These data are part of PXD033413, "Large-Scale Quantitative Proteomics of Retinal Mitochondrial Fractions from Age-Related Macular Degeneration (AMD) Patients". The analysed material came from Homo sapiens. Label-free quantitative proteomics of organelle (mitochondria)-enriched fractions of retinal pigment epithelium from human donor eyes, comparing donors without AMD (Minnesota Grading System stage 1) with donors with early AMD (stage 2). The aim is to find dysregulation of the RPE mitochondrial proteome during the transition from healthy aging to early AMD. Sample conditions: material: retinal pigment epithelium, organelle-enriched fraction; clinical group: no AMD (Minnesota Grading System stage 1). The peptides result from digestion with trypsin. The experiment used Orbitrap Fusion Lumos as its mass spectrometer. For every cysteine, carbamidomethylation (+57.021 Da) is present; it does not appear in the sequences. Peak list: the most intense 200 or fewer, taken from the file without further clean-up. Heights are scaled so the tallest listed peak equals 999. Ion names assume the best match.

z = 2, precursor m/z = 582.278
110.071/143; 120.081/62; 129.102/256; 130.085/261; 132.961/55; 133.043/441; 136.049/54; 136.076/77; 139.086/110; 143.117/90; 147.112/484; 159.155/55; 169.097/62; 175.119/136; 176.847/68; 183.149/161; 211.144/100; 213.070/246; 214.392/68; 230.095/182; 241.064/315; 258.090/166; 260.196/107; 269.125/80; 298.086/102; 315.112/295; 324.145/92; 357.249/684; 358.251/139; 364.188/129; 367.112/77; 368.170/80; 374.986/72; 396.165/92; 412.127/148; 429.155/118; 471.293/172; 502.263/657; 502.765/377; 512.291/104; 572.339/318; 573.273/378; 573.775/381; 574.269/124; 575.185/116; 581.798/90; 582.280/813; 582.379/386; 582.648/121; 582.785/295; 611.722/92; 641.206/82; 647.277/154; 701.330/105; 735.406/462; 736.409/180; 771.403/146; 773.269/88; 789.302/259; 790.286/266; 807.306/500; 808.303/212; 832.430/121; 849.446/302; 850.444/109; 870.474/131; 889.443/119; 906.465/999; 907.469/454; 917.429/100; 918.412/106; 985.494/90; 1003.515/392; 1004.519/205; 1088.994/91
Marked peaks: 129.102: y_1-H2O | 130.085: y_1-NH3 | 133.043: a_1 | 136.076: imm. Y | 147.112: y_1 | 183.149: internal PL-CO | 211.144: internal PL | 230.095: a_2 | 258.090: b_2 | 260.196: y_2 | 269.125: internal PGN | 315.112: b_3 | 357.249: y_3 | 358.251: y_3 isotope | 412.127: b_4-NH3 | 429.155: b_4 | 471.293: y_4 | 502.263: y_9++ | 502.765: y_9++ isotope | 572.339: y_5 | 573.273: parent-H2O++ | 573.775: parent-H2O++ isotope | 575.185: b_5-NH3 | 582.280: parent++ | 582.785: parent++ isotope | 647.277: internal PGNYTN | 735.406: y_6 | 736.409: y_6 isotope | 789.302: b_7-H2O | 790.286: b_7-NH3 | 807.306: b_7 | 808.303: b_7 isotope | 849.446: y_7 | 850.444: y_7 isotope | 889.443: y_8-NH3 | 906.465: y_8 | 907.469: y_8 isotope | 1003.515: y_9 | 1004.519: y_9 isotope
Top hit: CPGNYTNPLK
Conf.: secure, 99%
Other possibilities: nothing close
Calculated monoisotopic mass: 1162.5441 Da
Cleavages seen: 9 of 9
Protein: Transmembrane protein 192 (TMEM192, Q8IY95)
Position in protein: 82-91
Neutral mass: 1162.541 Da